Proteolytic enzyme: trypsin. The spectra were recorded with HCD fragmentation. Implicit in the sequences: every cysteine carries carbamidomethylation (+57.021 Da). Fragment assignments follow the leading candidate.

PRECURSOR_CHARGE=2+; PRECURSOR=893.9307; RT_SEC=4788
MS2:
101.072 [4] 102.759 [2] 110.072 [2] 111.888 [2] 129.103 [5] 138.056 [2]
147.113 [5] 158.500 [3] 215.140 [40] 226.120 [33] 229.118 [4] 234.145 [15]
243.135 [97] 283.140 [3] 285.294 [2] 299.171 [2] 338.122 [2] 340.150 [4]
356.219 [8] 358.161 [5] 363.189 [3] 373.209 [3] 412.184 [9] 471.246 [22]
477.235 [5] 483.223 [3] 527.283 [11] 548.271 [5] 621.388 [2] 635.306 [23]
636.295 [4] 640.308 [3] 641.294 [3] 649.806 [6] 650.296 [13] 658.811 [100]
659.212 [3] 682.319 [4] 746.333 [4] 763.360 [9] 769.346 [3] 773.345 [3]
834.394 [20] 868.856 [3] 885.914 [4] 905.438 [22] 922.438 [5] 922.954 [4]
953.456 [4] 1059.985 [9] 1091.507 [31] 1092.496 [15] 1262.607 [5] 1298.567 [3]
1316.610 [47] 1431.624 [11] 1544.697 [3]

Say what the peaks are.
147.113 -> y_1, 234.145 -> y_2, 363.189 -> y_3, 477.235 -> y_4, 548.271 -> y_5, 635.306 -> y_6, 763.360 -> y_7, 834.394 -> y_8, 905.438 -> y_9, 1091.507 -> y_11, 1316.610 -> y_13, 658.811 -> y_13(2+), 1431.624 -> y_14, 1544.697 -> y_15, 243.135 -> b_2, 356.219 -> b_3, 471.246 -> b_4, 953.456 -> b_9, 129.103 -> y_1-18, 746.333 -> y_7-17, 649.806 -> y_13-18(2+), 650.296 -> y_13-17(2+), 215.140 -> a_2, 226.120 -> int PQ, 229.118 -> int LD, 283.140 -> int PQG, 340.150 -> int ELD-18, 358.161 -> int ELD, 412.184 -> int PQGE, 483.223 -> int PQGEA, 101.072 -> Imm-Q

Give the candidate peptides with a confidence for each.
IELDPQGEAAQSANESK, probability 99%

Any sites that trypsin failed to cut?
There are none.

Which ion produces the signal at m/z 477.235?
The peak at m/z 477.235 is the ion y_4, which here means the last 4 residues (NESK), charge 1+.